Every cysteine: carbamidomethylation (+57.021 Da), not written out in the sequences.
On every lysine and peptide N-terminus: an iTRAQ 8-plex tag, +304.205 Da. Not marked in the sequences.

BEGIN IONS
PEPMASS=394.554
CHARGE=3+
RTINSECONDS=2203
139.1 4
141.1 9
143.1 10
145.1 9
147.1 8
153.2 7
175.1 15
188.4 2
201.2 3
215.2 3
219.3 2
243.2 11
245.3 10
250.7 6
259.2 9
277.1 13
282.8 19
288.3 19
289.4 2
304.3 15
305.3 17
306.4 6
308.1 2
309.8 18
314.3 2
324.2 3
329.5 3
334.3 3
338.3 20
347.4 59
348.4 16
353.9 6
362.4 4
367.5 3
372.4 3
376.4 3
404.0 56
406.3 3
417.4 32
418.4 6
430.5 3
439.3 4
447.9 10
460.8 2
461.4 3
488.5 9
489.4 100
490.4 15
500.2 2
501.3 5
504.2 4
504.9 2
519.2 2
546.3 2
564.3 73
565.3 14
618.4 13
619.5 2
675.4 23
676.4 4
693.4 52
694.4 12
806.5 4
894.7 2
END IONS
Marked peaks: {"175.1": "y1", "288.3": "y2", "417.4": "y3", "564.3": "y4", "282.8": "y4++", "693.4": "y5", "347.4": "y5++", "806.5": "y6", "404.0": "y6++", "376.4": "b1", "489.4": "b2", "245.3": "b2++", "618.4": "b3", "309.8": "b3++", "894.7": "b5", "447.9": "b5++", "546.3": "y4-H2O", "675.4": "y5-H2O", "338.3": "y5-H2O++", "461.4": "a2", "418.4": "y3 13C", "490.4": "b2 13C", "565.3": "y4 13C", "619.5": "b3 13C", "676.4": "y5-H2O 13C", "694.4": "y5 13C"}
Candidate peptides:
1. AIEM[Oxidation]ELR - 99%
Modified residues: oxidation on M4
Calculated mass: 1180.6429 Da
Intensity explained: 73%
Precursor neutral mass: 1180.640 Da
Residues whose order the peaks leave open: none

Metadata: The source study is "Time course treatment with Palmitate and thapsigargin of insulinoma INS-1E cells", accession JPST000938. Sample organism: Rattus rattus. Conditions of this sample: material: INS-1E insulinoma cells; strain: INS-1E. Proteolysis was carried out with trypsin. The instrument was LTQ Orbitrap Velos, and the fragmentation method was CID. Low-resolution MS/MS; allow 0.5 m/z on fragment masses.